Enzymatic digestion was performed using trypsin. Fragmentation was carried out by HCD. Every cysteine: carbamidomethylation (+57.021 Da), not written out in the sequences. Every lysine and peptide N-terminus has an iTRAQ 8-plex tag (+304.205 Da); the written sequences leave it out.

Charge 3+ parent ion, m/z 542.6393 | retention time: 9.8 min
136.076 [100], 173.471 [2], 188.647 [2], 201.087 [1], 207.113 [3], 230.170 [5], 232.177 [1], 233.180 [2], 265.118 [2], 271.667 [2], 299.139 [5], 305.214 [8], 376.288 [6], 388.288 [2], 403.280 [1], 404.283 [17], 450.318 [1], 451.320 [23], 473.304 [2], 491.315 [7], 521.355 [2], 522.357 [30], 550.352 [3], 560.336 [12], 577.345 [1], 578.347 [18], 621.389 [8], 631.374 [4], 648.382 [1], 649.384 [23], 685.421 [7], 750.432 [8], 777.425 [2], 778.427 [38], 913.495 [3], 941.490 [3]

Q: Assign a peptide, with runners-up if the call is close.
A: VSSAEYYAK
Conf.: secure, 99%
Could also be: none

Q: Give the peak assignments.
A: 136.076 Imm-Y, 778.427 b5+, 522.357 y2+, 451.320 y1+, 649.384 b4+, 578.347 b3+, 404.283 b1+, 560.336 b3-H2O+, 750.432 a5+, 305.214 whole tag, 621.389 a4+, 491.315 b2+, 685.421 y3+, 376.288 a1+, 631.374 b4-H2O+, 550.352 a3+, 941.490 b6+, 913.495 a6+, 473.304 b2-H2O+, 201.087 AE internal

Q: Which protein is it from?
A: Large ribosomal subunit protein uL13A (RPL16A, P26784), residues 162 to 170.

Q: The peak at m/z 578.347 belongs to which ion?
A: m/z 578.347 corresponds to b3+, i.e. the first 3 residues (VSS), charge 1+.